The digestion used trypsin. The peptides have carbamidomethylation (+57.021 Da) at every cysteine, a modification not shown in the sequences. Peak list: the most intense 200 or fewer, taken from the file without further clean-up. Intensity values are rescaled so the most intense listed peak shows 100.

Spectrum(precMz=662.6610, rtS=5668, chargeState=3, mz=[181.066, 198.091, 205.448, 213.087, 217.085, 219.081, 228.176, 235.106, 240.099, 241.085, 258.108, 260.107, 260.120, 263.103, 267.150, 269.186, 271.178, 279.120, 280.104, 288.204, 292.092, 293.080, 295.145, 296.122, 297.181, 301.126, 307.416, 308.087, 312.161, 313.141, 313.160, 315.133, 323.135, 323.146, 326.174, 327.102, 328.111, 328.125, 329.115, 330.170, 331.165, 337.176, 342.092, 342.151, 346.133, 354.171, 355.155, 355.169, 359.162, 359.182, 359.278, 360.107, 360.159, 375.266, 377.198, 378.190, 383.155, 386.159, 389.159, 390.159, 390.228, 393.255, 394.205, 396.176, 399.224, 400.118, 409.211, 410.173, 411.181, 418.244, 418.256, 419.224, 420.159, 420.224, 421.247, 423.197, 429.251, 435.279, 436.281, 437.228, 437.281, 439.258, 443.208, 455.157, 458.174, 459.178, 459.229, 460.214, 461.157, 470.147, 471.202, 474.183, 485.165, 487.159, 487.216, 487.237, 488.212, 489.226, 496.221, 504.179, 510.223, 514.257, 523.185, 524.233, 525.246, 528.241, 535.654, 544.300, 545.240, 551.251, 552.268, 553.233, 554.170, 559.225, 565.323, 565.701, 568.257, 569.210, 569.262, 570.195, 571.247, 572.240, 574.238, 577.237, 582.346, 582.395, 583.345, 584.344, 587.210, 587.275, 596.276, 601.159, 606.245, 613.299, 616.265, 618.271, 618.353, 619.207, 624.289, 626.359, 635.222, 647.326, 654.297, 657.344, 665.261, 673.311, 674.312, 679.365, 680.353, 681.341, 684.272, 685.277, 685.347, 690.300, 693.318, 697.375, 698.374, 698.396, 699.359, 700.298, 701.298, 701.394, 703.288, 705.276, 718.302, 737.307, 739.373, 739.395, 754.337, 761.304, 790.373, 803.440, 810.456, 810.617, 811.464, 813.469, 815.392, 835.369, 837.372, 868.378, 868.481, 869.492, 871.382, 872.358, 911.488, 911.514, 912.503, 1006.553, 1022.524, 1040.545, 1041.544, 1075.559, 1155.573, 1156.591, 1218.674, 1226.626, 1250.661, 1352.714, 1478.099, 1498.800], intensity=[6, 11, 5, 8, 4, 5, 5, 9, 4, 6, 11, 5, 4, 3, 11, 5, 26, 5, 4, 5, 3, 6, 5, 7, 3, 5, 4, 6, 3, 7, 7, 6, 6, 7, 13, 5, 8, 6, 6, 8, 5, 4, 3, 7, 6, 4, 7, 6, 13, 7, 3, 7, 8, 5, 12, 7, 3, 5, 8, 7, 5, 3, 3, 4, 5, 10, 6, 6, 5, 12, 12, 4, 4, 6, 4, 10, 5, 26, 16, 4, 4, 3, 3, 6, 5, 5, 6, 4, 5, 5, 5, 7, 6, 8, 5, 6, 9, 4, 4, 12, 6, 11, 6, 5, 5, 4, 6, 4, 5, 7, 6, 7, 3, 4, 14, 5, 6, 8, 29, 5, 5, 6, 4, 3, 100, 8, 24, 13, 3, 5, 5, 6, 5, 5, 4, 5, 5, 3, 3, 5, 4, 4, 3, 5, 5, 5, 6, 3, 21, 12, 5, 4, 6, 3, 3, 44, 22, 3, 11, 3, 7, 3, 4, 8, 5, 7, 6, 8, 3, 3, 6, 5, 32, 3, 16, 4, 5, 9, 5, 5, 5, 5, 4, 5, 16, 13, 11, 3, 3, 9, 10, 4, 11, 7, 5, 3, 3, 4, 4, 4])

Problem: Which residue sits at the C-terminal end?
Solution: Arginine, symbol R.

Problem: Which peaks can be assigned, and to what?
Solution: 271.18 = y2-NH3 | 288.20 = y2 | 342.15 = b3-H2O | 360.16 = b3 | 410.17 = internal DFF | 418.24 = y3-NH3 | 435.28 = y3 | 436.28 = y3 isotope | 437.28 = y3 2nd isotope | 488.21 = b4 | 504.18 = internal DMQE | 565.32 = y4-NH3 | 582.35 = y4 | 583.35 = y4 isotope | 584.34 = y4 2nd isotope | 679.37 = y5-H2O | 680.35 = y5-NH3 | 685.35 = y11++ | 697.38 = y5 | 698.37 = y5 isotope | 700.30 = b6-H2O | 701.30 = b6-NH3 | 718.30 = b6 | 810.46 = y6 | 811.46 = y6 isotope | 911.49 = y7 | 1022.52 = y8-H2O | 1040.55 = y8 | 1041.54 = y8 isotope | 1155.57 = y9 | 1250.66 = y10-H2O

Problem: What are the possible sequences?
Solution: IDMQETIDETLDFFLR
How sure: 0.99
Other contenders: -

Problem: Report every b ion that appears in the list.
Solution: b3, b4 and b6.